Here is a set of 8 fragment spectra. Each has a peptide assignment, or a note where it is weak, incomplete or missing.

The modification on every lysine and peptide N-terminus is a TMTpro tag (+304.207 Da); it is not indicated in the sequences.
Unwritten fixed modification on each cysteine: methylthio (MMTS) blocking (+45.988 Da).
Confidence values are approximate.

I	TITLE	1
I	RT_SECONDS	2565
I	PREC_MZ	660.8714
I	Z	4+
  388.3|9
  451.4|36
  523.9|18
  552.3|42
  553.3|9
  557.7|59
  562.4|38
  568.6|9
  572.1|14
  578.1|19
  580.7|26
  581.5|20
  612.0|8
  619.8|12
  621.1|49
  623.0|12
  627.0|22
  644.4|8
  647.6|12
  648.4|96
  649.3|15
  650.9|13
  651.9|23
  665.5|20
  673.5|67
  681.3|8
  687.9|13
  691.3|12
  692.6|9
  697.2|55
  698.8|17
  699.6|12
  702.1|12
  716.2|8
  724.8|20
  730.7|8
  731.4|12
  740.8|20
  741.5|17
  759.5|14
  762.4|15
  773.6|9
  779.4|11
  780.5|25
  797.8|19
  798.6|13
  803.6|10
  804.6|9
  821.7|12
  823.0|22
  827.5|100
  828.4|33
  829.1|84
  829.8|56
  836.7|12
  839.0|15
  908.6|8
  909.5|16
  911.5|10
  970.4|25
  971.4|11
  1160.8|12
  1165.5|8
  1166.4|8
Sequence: LKASN[Deamidated]GDTPTHEDLTK [probable]
Mods: deamidation on N5
Bonds covered: 8 of 15
Source protein: Protein 4.1 (EPB41, P11171)
Fragment annotation: 451.4 [y1], 552.3 [y2], 553.3 [y2 13C], 562.4 [b5 2+], 621.1 [b12 3+], 623.0 [y8 2+], 648.4 [b7 2+ or y3-NH3], 665.5 [y3], 673.5 [y9 2+], 697.2 [b14 3+], 698.8 [b8 2+], 759.5 [y11 2+], 762.4 [y4-H2O], 780.5 [y4], 909.5 [y5]

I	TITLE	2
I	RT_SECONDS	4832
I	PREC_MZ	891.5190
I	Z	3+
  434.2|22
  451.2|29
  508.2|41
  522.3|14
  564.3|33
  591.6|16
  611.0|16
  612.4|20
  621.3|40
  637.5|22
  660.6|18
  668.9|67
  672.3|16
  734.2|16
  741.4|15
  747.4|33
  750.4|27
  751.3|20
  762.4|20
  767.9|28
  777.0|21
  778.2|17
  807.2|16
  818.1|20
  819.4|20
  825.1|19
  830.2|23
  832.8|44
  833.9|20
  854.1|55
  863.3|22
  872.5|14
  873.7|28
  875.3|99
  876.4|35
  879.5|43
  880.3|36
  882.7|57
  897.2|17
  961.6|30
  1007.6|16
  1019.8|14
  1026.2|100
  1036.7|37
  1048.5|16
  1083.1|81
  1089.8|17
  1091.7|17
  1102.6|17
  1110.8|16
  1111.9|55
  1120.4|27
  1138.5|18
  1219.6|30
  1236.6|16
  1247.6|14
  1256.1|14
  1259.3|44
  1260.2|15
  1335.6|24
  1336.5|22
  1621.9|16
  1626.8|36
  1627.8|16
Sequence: EKDELISQLQEELGK with an M+1 precursor [confident]
Mods: only the fixed ones
Bonds covered: 10 of 14
Source protein: Serine-rich coiled-coil domain-containing protein 1 (CCSER1, Q9C0I3)
Fragment annotation: 434.2 [b1], 451.2 [y1], 508.2 [y2], 612.4 [b5 2+], 621.3 [y3], 750.4 [y4], 767.9 [b8-NH3 2+ or b8-H2O 2+], 832.8 [b9 2+], 879.5 [y5], 897.2 [b10 2+], 961.6 [b11 2+], 1007.6 [y6], 1026.2 [b12 2+], 1120.4 [y7], 1335.6 [y9], 1336.5 [y9 13C]

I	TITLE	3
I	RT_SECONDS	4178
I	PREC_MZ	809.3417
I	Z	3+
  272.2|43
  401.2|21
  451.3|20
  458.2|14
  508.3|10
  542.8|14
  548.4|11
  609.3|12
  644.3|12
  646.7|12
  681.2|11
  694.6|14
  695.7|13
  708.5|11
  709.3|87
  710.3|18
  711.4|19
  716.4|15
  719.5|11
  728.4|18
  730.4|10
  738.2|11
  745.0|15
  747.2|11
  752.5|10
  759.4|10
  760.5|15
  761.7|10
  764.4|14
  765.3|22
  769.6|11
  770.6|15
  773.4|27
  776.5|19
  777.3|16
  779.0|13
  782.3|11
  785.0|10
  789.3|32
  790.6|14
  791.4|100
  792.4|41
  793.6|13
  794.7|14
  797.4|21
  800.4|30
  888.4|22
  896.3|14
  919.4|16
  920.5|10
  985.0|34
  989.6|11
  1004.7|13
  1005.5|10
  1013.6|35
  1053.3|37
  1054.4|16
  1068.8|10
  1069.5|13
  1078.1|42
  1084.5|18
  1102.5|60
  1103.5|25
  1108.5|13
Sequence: SSS[Phospho]EITLSECDAEDAGEPR [possible]; else SS[Phospho]SEITLSECDAEDAGEPR [possible]; else S[Phospho]SSEITLSECDAEDAGEPR [unlikely]
The fragments leave the site open.
Source protein: Signal-induced proliferation-associated 1-like protein 3 (SIPA1L3, O60292)
Fragment annotation (best match): 272.2 [y2], 401.2 [y3], 451.3 [a2], 458.2 [y4], 548.4 [b3-H3PO4], 644.3 [y6], 719.5 [y13 2+], 773.4 [y7], 888.4 [b5], 985.0 [b15 2+], 989.6 [b6], 1013.6 [b16 2+], 1078.1 [b17 2+], 1102.5 [b7], 1103.5 [b7 13C], 1108.5 [y10]

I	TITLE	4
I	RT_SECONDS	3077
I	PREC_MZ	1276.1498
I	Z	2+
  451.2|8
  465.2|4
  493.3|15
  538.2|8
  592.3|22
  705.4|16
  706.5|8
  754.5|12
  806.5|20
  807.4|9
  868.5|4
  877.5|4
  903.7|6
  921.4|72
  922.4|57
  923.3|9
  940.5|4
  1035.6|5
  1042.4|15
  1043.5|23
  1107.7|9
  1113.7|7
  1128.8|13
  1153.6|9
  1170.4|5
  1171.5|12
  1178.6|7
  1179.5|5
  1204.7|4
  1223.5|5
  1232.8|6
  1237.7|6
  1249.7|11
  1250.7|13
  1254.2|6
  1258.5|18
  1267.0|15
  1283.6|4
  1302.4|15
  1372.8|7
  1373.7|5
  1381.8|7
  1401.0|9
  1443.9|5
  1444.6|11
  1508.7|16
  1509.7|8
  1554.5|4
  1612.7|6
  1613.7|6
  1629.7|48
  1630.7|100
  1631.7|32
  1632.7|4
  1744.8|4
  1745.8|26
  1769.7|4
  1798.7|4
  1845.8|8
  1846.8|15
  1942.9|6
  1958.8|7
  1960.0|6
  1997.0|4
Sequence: STVLTN[Deamidated]GEAAMQSSNSESK with an M+1 precursor [probable]
Mods: deamidation on N6
Bonds covered: 13 of 18
Source protein: ATP-dependent RNA helicase DDX18 (DDX18, Q9NVP1)
Fragment annotation: 451.2 [y1], 465.2 [a2], 493.3 [b2], 538.2 [y2], 592.3 [b3], 705.4 [b4], 706.5 [b4 13C], 754.5 [y4], 806.5 [b5], 807.4 [b5 13C], 868.5 [y5], 921.4 [b6], 1042.4 [y7], 1107.7 [b8], 1153.6 [y8-NH3], 1178.6 [b9], 1179.5 [b9 13C], 1249.7 [b10], 1283.6 [y9-H2O], 1372.8 [y10], 1373.7 [y10 13C], 1508.7 [b12], 1509.7 [b12 13C], 1612.7 [y13-NH3], 1613.7 [y13-NH3 13C], 1629.7 [y13], 1744.8 [y14], 1845.8 [y15], 1958.8 [y16], 1960.0 [y16 13C]

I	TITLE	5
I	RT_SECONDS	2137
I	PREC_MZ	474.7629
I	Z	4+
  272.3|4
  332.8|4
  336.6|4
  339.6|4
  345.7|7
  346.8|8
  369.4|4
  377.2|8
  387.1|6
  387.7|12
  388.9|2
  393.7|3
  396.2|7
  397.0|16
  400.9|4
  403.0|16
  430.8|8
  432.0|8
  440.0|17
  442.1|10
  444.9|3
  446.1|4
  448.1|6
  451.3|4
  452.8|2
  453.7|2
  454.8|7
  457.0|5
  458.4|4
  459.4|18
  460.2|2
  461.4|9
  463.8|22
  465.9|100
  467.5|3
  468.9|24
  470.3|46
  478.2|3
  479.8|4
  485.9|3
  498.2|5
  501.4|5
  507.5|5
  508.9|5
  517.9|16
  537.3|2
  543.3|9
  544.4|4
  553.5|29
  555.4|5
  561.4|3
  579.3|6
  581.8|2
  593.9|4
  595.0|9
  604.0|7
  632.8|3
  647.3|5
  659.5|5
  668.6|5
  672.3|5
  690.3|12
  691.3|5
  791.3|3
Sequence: HIHITQATET[Dehydrated]TTTR [possible]; else HIHITQATE[Dehydrated]TTTTR [unlikely]; else HIHITQATETT[Dehydrated]TTR [unlikely]; else HIHITQAT[Dehydrated]ETTTTR [unlikely]
The fragments leave the site open.
Source protein: Clathrin interactor 1 (CLINT1, Q14677)
Fragment annotation (best match): 346.8 [b3 2+], 377.2 [y3], 403.0 [b8 3+ or b4 2+], 442.1 [b1], 470.3 [p-H2O 4+], 478.2 [y4], 517.9 [b6 2+], 543.3 [y5-H2O], 544.4 [y5-H2O 13C], 553.5 [b7 2+], 555.4 [b2], 561.4 [y5], 595.0 [b8-H2O 2+], 690.3 [y6], 691.3 [y6 13C], 791.3 [y7]

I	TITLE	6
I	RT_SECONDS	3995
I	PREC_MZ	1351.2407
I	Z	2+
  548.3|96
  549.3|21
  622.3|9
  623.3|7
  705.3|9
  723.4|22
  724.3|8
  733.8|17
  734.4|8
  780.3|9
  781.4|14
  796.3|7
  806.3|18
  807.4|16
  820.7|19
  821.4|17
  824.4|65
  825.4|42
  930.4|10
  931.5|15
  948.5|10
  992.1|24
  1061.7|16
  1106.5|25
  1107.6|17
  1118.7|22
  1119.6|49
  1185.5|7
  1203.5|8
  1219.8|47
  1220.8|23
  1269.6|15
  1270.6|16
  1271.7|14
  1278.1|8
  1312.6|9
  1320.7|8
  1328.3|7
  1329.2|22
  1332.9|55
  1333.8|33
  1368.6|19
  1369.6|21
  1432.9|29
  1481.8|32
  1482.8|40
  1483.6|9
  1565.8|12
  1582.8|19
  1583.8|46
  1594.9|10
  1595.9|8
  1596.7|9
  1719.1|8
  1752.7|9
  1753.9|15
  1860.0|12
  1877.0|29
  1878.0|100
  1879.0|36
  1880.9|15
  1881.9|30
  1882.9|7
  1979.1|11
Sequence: ESTTTPGQYVLTGLQSGQPK with an M+1 precursor [confident]
Mods: only the fixed ones
Bonds covered: 12 of 19
Source protein: SHC-transforming protein 1 (SHC1, P29353)
Fragment annotation: 548.3 [y2], 549.3 [y2 13C], 622.3 [b3], 705.3 [b4-H2O], 723.4 [b4], 724.3 [b4 13C], 796.3 [a5], 806.3 [b5-H2O], 824.4 [b5], 825.4 [b5 13C], 931.5 [y6-NH3], 948.5 [y6], 1061.7 [y7], 1106.5 [b8], 1107.6 [b8 13C], 1118.7 [y8], 1219.8 [y9], 1220.8 [y9 13C], 1269.6 [b9], 1332.9 [y10], 1333.8 [y10 13C], 1368.6 [b10], 1481.8 [b11], 1565.8 [b12-NH3], 1582.8 [b12], 1594.9 [y12], 1595.9 [y12 13C], 1860.0 [y15-NH3], 1877.0 [y15], 1880.9 [b15]

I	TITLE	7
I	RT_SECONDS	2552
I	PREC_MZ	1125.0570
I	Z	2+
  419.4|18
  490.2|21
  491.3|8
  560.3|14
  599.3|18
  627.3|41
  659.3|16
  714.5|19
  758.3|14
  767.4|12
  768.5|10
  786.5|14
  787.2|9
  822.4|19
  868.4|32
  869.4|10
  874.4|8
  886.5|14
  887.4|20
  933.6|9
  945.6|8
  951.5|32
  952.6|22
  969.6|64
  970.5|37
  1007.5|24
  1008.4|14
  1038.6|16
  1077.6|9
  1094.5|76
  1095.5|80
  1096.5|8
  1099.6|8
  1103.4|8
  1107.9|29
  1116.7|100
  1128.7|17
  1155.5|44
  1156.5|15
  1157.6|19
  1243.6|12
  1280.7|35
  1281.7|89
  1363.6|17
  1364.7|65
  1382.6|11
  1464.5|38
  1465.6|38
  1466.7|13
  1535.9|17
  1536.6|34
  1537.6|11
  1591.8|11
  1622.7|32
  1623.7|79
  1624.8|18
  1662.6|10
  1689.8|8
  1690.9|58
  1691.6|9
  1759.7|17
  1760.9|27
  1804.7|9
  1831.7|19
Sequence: NAHSATT[Dehydrated]WSGQYVGGAEAR [probable]
Mods: dehydration on T7
Bonds covered: 12 of 18
Source protein: Streptavidin (P22629)
Fragment annotation: 419.4 [b1], 490.2 [b2], 491.3 [b2 13C], 560.3 [y6], 599.3 [a3], 627.3 [b3], 659.3 [y7], 714.5 [b4], 767.4 [b5-H2O], 822.4 [y8], 868.4 [b6-H2O], 886.5 [b6], 951.5 [b7-H2O], 969.6 [b7], 970.5 [b7 13C], 1007.5 [y10], 1008.4 [y10 13C], 1077.6 [y11-NH3], 1094.5 [y11], 1155.5 [b8], 1156.5 [b8 13C], 1280.7 [y12], 1281.7 [b10-H2O], 1363.6 [y13], 1464.5 [y14], 1465.6 [y14 13C], 1535.9 [y15], 1622.7 [y16], 1689.8 [b13], 1759.7 [y17]

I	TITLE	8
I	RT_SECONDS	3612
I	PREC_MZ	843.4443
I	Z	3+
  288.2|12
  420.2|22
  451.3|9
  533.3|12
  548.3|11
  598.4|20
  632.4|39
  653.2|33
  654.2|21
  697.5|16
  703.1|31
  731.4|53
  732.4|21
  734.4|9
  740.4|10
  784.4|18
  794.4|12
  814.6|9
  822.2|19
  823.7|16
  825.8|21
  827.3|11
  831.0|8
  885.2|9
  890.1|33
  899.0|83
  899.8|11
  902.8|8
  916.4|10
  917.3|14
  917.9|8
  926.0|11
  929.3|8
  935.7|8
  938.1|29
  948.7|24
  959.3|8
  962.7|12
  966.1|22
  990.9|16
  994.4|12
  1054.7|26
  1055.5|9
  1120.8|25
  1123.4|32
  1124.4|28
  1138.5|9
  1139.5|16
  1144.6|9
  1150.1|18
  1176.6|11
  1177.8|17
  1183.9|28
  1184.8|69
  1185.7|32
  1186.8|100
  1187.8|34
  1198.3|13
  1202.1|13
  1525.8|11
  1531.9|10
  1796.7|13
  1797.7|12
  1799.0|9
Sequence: DLVVPGSKPSGNDSCELR with an M+1 precursor [confident]
Mods: only the fixed ones
Bonds covered: 9 of 17
Source protein: Dual specificity protein kinase TTK (TTK, P33981)
Fragment annotation: 288.2 [y2], 420.2 [b1], 533.3 [b2], 548.3 [y12 3+ or y4-H2O], 632.4 [b3], 653.2 [y5], 703.1 [b8 2+], 731.4 [b4], 732.4 [b4 13C], 814.6 [b11-H2O 2+], 822.2 [y12 2+], 823.7 [b11 2+], 890.1 [y14-H2O 2+], 899.0 [y14 2+], 938.1 [b13 2+], 948.7 [y15 2+], 1054.7 [y17 2+], 1120.8 [b16 2+], 1123.4 [y10], 1124.4 [y10 13C], 1796.7 [y14], 1797.7 [y14 13C]

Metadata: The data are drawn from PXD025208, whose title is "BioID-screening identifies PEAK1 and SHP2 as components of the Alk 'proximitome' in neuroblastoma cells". Sample organism: Homo sapiens. Sample conditions: strain: neuroblastoma cell line expressing inducible ALK-BirA*; material: cells; extract: streptavidin pull-down of biotinylated proteins. Proteolysis: trypsin. Instrument = Orbitrap Fusion Lumos; fragmentation = CID. Fragment m/z values are accurate only to about 0.5.